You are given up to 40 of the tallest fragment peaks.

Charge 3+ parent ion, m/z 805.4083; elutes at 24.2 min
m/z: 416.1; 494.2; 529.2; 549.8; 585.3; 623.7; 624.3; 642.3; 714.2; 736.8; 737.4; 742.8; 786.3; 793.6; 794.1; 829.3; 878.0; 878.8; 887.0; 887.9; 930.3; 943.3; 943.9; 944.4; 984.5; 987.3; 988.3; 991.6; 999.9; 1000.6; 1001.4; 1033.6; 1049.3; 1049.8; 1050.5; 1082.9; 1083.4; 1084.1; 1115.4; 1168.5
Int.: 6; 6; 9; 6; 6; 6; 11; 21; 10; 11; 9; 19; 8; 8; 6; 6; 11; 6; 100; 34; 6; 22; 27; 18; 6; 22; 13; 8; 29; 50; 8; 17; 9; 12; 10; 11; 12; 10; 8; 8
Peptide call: TSQVLLPSKDVMQGTDEHVVCK
P(correct): 0.99
Lower-ranked matches: none in contention
Modifications: none
Formula: C102H172N28O35S2
Mass error: +2.0 ppm
Intensity explained: 62%
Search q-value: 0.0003
Measured neutral mass: 2413.203 Da
Order taken from the database: T1-Q3, P7-V11, H18-V19, C21-K22
Annotated peaks: 416.1 = b4; 494.2 = y9++; 529.2 = b5; 585.3 = y5; 623.7 = y11++; 624.3 = b6-H2O; 642.3 = b6; 714.2 = y6; 742.8 = b14++ or y20+++; 793.6 = b15++; 829.3 = y7; 878.0 = y16-H2O++; 887.0 = y16++; 930.3 = y8; 943.9 = y17++; 987.3 = y9; 988.3 = y9 iso1; 999.9 = y18++; 1033.6 = b19++; 1049.8 = y19++; 1083.4 = b20++; 1115.4 = y10; 1168.5 = b11

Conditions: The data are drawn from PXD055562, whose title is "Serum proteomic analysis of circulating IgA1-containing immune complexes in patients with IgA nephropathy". Taxon: Homo sapiens. The peptides come from proteins digested with trypsin. Acquisition was done on LTQ Orbitrap Velos. Low-resolution MS/MS; allow 0.5 m/z on fragment masses.